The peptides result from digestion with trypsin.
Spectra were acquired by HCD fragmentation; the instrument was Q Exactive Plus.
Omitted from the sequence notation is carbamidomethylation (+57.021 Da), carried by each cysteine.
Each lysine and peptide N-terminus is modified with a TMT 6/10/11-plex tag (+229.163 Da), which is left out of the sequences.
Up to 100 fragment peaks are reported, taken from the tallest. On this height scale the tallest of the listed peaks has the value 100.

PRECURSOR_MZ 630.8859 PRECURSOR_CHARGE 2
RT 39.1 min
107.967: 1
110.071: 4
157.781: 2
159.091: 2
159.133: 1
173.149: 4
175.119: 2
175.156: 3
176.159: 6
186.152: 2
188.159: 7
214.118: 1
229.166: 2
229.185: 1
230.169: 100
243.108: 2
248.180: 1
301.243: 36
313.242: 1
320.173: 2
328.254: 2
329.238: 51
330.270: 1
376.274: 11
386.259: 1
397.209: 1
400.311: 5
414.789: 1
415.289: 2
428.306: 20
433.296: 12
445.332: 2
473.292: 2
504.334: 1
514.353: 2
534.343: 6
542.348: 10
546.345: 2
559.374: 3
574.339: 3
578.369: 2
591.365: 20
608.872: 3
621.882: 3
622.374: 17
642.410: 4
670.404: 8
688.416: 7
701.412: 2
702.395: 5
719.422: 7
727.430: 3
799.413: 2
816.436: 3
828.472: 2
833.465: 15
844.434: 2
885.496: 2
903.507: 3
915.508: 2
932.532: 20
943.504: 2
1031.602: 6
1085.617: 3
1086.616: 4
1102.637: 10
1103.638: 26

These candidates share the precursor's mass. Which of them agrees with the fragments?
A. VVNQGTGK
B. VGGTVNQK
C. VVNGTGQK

A, namely VVNQGTGK. Counting the matched b and y ions gives 14 for A, 6 for B and 9 for C.

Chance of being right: 99%
Fragment annotation:
214.118  internal VN
230.169  intact tag
243.108  internal NQ
301.243  a1
329.238  b1
376.274  y1
400.311  a2
415.289  y2-H2O
428.306  b2
433.296  y2
514.353  a3
534.343  y3
542.348  b3
574.339  y4-NH3
591.365  y4
621.882  precursor-H2O++
622.374  precursor-NH3++
642.410  a4
670.404  b4
701.412  y5-H2O
702.395  y5-NH3
719.422  y5
727.430  b5
816.436  y6-NH3
828.472  b6
833.465  y6
885.496  b7
915.508  y7-NH3
932.532  y7